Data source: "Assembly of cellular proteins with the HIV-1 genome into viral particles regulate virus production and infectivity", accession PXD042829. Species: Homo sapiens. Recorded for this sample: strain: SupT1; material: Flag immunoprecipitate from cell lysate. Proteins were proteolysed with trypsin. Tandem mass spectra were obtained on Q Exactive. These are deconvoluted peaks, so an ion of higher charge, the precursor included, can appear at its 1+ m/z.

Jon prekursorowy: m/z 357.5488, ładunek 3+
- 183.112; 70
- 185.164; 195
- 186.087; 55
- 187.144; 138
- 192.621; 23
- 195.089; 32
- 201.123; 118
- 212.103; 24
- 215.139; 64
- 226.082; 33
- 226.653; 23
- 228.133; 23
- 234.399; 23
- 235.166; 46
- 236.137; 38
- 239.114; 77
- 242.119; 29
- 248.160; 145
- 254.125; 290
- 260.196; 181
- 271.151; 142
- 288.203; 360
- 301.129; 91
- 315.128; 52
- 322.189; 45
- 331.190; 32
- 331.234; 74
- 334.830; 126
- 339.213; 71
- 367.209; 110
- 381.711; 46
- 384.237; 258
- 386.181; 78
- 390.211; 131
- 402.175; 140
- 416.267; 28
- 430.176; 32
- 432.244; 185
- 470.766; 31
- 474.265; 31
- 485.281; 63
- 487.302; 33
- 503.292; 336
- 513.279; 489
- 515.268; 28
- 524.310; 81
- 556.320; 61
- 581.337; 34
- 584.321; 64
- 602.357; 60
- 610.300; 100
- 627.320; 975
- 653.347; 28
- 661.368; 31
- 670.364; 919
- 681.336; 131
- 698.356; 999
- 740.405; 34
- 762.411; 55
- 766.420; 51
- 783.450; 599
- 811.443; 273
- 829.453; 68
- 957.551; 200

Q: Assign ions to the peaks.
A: a7 783.45, int NRIE 513.28, b7 811.44, b3 384.24, y8 957.55, y2 260.20, b3-NH3 367.21, y3 331.23, int ENA 315.13, b6 740.41, y8-NH3(2+) 470.77, b3(2+) 192.62, b2 228.13

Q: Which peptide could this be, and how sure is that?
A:
1. LNRIENALK - 98%

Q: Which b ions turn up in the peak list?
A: b2, b3, b6 and b7.

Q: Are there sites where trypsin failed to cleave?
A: Uncut after R3; total 1.

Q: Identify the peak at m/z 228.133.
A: The peak at m/z 228.133 is the ion b2, which here means the first 2 residues (LN), charge 1+.

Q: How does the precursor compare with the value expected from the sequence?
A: Calculation gives m/z 357.5487, hence an error of +0.2 ppm.